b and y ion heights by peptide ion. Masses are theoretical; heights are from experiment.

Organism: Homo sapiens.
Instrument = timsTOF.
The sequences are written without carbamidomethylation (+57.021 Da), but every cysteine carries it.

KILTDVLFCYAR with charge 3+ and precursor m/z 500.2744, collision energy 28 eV
```text
358.6629:0.882 (y(5)^2+)
409.2194:0.343 (y(3))
569.2501:0.892 (y(4))
571.3450:1.000 (b(5))
670.4134:0.667 (b(6))
716.3185:0.569 (y(5))
783.4975:0.804 (b(7))
930.5659:0.431 (b(8))
```

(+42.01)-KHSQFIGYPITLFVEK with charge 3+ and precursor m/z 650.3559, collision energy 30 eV
```text
392.2110:0.569 (b(6)^2+)
420.7218:1.000 (b(7)^2+)
473.7840:0.675 (y(8)^2+)
502.2534:0.788 (b(8)^2+)
522.2922:0.371 (y(4))
523.2623:0.430 (b(4))
555.3157:0.974 (y(9)^2+)
607.3218:0.742 (b(10)^2+)
736.4240:0.404 (y(6))
783.4148:0.411 (b(6))
840.4363:0.497 (b(7))
849.5081:0.569 (y(7))
946.5608:0.344 (y(8))
1003.4996:0.397 (b(8))
1213.6365:0.583 (b(10))
```

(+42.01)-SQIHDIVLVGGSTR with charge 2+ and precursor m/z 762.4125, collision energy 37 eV
```text
258.1085:0.530 (b(2))
371.1925:0.254 (b(3))
420.2201:0.896 (y(4))
477.2416:0.582 (y(5))
508.2514:0.589 (b(4))
576.3100:0.246 (y(6))
623.2784:0.545 (b(5))
689.3940:0.873 (y(7))
736.3624:0.798 (b(6))
788.4625:0.276 (y(8))
835.4308:1.000 (b(7))
901.5466:0.396 (y(9))
948.5149:0.358 (b(8))
1016.5735:0.612 (y(10))
1047.5834:0.418 (b(9))
1153.6324:0.500 (y(11))
1266.7164:0.589 (y(12))
```

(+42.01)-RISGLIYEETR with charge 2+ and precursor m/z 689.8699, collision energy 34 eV
```text
276.1666:1.000 (y(2))
405.2092:0.285 (y(3))
534.2518:0.634 (y(4))
569.3406:0.545 (b(5))
682.4246:0.398 (b(6))
697.3151:0.219 (y(5))
810.3992:0.667 (y(6))
845.4880:0.642 (b(7))
923.4833:0.528 (y(7))
974.5306:0.553 (b(8))
980.5048:0.268 (y(8))
1067.5367:0.512 (y(9))
1103.5731:0.610 (b(9))
1180.6208:0.317 (y(10))
1204.6208:0.447 (b(10))
```

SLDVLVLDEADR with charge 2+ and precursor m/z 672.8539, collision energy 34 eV
```text
290.1459:0.156 (y(2))
316.1503:0.388 (b(3))
361.1830:0.082 (y(3))
415.2187:0.083 (b(4))
490.2256:0.176 (y(4))
528.3028:0.155 (b(5))
605.2526:0.318 (y(5))
627.3712:0.126 (b(6))
718.3366:0.407 (y(6))
817.4050:1.000 (y(7))
930.4891:0.361 (y(8))
1029.5575:0.128 (y(9))
1144.5845:0.120 (y(10))
```

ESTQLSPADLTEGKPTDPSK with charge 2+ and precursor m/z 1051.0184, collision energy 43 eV
```text
331.1976:0.408 (y(3))
446.2245:1.000 (y(4))
559.2722:0.755 (b(5))
644.3250:0.398 (y(6))
646.3043:0.877 (b(6))
829.4414:0.857 (y(8))
1042.5051:0.531 (b(10))
1455.7325:0.357 (y(14))
```

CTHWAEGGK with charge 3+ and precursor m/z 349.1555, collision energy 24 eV
```text
261.1557:0.917 (y(3))
390.1983:0.854 (y(4))
392.6905:0.592 (y(7)^2+)
399.1445:0.573 (b(3))
461.2354:1.000 (y(5))
585.2238:0.223 (b(4))
647.3148:0.503 (y(6))
785.3035:0.185 (b(6))
```

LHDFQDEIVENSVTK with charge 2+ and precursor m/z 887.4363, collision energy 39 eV
```text
248.1605:0.427 (y(2))
251.1503:0.456 (b(2))
347.2289:0.787 (y(3))
366.1772:0.478 (b(3))
434.2609:0.566 (y(4))
641.3042:1.000 (b(5))
677.3464:0.265 (y(6))
756.3311:0.515 (b(6))
776.4149:0.860 (y(7))
998.4578:0.353 (b(8))
1097.5262:0.243 (b(9))
1133.5685:0.338 (y(10))
1226.5688:0.419 (b(10))
1261.6271:0.302 (y(11))
1340.6117:0.243 (b(11))
1408.6954:0.198 (y(12))
1523.7224:0.272 (y(13))
```

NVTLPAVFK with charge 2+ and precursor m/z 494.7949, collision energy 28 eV
```text
214.1186:0.090 (b(2))
294.1812:0.256 (y(2))
315.1663:0.056 (b(3))
393.2496:0.109 (y(3))
464.2867:0.084 (y(4))
561.3395:0.493 (y(5))
596.3402:0.051 (b(6))
674.4236:0.331 (y(6))
695.4086:0.032 (b(7))
775.4713:1.000 (y(7))
874.5397:0.092 (y(8))
```

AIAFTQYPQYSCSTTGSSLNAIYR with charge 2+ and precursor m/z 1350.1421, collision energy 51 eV
```text
338.1823:0.745 (y(2))
403.2340:0.623 (b(4))
632.3402:0.398 (b(6))
795.4036:0.428 (b(7))
892.4564:1.000 (b(8))
1182.6113:0.888 (y(11))
1183.5782:0.745 (b(10))
```

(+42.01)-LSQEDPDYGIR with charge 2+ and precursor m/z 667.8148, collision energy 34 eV
```text
288.2030:0.210 (y(2))
345.2245:0.242 (y(3))
371.1925:0.137 (b(3))
500.2351:0.098 (b(4))
508.2878:0.408 (y(4))
615.2620:0.268 (b(5))
623.3148:0.254 (y(5))
712.3148:0.088 (b(6))
720.3675:1.000 (y(6))
827.3417:0.083 (b(7))
835.3945:0.295 (y(7))
964.4371:0.483 (y(8))
1047.4265:0.154 (b(9))
1092.4956:0.261 (y(9))
1160.5106:0.086 (b(10))
1179.5277:0.410 (y(10))
```

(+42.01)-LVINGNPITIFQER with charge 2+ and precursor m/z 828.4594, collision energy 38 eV
```text
255.1703:0.203 (b(2))
304.1616:0.121 (y(2))
368.2544:0.352 (b(3))
432.2201:0.295 (y(3))
482.2973:0.141 (b(4))
539.3188:0.144 (b(5))
579.2885:0.506 (y(4))
653.3617:0.412 (b(6))
692.3726:0.292 (y(5))
750.4145:0.141 (b(7))
793.4203:0.112 (y(6))
863.4985:0.062 (b(8))
906.5043:0.102 (y(7))
964.5462:0.127 (b(9))
1003.5571:1.000 (y(8))
1077.6302:0.092 (b(10))
1117.6000:0.144 (y(9))
1174.6215:0.119 (y(10))
1224.6987:0.121 (b(11))
1288.6644:0.209 (y(11))
1401.7485:0.129 (y(12))
1500.8169:0.060 (y(13))
```